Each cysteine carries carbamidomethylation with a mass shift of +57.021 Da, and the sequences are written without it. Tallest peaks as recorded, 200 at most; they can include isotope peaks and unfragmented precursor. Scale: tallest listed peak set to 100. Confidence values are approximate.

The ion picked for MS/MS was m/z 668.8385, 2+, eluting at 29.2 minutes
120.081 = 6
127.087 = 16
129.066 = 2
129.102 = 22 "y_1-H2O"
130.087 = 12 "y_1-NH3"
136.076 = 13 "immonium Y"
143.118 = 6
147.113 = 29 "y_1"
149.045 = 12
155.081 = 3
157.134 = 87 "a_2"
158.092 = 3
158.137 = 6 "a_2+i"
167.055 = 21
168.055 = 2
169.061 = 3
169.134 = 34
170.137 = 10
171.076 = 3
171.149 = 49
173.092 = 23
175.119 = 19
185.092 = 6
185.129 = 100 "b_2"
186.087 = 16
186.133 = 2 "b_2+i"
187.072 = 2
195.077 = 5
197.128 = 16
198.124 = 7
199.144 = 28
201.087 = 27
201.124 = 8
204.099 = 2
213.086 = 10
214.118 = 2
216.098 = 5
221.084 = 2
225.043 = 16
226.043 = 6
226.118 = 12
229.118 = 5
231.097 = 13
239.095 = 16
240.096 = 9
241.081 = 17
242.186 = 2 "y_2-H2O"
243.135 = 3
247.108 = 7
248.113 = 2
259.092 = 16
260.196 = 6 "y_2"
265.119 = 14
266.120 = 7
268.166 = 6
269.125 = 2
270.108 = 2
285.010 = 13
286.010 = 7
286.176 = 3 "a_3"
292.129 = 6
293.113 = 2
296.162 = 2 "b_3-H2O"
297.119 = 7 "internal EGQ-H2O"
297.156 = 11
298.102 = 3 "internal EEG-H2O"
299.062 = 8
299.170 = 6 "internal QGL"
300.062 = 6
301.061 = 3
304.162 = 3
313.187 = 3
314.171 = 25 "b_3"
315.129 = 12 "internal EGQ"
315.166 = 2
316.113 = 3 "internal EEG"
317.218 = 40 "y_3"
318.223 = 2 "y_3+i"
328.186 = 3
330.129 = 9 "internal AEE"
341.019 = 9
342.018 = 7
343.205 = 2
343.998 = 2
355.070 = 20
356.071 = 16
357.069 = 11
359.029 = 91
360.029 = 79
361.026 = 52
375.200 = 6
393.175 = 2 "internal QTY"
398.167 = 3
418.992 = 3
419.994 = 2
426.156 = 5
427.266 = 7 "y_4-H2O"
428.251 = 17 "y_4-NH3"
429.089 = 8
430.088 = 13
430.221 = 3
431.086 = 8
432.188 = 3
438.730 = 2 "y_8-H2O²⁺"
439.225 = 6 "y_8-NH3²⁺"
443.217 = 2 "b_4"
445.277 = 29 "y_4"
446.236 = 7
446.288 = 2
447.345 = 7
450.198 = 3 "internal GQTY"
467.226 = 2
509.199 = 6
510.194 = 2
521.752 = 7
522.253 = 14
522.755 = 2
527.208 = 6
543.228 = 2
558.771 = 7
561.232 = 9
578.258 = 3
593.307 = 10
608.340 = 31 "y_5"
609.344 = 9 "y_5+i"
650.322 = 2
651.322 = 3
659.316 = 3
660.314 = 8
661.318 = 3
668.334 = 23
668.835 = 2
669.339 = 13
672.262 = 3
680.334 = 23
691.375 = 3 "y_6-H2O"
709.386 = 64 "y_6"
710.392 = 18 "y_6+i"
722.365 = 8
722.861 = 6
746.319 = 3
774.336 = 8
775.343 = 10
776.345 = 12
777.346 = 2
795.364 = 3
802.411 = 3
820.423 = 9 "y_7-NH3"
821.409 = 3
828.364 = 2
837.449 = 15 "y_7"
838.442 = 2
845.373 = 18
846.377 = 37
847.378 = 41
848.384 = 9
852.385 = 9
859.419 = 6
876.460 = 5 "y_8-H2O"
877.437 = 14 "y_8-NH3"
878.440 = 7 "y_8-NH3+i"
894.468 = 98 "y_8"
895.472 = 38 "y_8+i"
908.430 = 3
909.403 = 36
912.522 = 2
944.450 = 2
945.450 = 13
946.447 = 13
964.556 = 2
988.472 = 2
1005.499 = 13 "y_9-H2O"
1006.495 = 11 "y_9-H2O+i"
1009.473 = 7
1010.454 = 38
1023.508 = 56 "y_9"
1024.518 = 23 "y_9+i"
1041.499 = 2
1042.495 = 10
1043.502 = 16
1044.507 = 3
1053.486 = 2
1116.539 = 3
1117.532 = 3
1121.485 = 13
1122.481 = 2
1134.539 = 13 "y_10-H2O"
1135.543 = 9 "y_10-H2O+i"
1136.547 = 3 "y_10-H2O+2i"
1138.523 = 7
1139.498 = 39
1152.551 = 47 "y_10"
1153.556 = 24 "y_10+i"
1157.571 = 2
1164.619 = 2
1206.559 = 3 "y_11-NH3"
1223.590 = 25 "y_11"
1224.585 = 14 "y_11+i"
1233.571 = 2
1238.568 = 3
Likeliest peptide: LAEEGQTYQGLK, very strong, 99%
Modifications: none
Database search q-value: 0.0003
Observed mass: 1335.662 Da
Stretches of unproven order: none
Probably co-isolated: VVETGGNSFAAER/2 at m/z 668.82, with 175.119 y_1, 199.144 b_2, 304.162 y_2, 328.186 b_3, 375.200 y_3, 446.236 y_4, 593.307 y_5, 680.334 y_6, 1009.473 y_10

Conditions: Protease used: trypsin. Which instrument and fragmentation? Q Exactive Plus and HCD.